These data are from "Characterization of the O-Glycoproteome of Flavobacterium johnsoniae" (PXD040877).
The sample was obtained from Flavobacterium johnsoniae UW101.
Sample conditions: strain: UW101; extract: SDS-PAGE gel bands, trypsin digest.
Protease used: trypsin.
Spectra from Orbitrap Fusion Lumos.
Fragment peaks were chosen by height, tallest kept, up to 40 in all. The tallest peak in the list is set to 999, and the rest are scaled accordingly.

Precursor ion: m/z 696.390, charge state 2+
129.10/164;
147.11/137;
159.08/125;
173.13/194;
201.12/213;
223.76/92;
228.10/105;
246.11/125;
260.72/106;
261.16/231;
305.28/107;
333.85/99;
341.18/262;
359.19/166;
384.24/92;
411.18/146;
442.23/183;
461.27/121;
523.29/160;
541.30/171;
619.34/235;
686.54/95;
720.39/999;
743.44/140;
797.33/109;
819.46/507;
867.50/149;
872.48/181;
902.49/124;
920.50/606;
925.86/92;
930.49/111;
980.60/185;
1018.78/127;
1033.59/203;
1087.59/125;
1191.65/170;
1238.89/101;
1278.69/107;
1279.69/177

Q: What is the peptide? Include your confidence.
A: {"ISGTLTVTGTSLNK": 0.99}

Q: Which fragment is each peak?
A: y7 (720.39), y9 (920.50), y8 (819.46), b4-H2O (341.18), y6 (619.34), y2 (261.16), b2 (201.12), y10 (1033.59), a2 (173.13), y12 (1191.65), b4 (359.19), y1-H2O (129.10), y1 (147.11), internal SGT (246.11), internal GT (159.08), y9-H2O (902.49), y4 (461.27), y13 (1278.69), internal SGT-H2O (228.10)

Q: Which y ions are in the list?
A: y1, y2, y4, y6, y7, y8, y9, y10, y12 and y13.

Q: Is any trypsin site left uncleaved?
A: None were missed.

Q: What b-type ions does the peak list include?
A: b2 and b4.

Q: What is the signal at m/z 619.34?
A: Identity of m/z 619.34: y6 - the last 6 residues (GTSLNK), charge 1+.